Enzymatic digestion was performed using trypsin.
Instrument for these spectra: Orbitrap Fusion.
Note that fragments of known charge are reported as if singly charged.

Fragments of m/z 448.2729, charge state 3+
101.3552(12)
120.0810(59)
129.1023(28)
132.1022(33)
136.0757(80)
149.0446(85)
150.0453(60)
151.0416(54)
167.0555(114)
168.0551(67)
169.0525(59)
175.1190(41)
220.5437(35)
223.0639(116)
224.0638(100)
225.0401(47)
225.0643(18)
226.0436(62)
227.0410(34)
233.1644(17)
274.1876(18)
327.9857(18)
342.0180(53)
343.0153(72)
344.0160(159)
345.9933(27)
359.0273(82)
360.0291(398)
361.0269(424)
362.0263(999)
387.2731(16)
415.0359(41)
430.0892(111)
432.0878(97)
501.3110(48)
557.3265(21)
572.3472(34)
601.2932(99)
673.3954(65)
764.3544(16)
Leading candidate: SKDLLITANLVR (90%)
Explained intensity: 6%; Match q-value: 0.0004; Measured neutral mass: 1341.797 Da
Annotation:
673.40 y6
501.31 y4
175.12 y1
572.35 y5
557.33 b5
274.19 y2
387.27 y3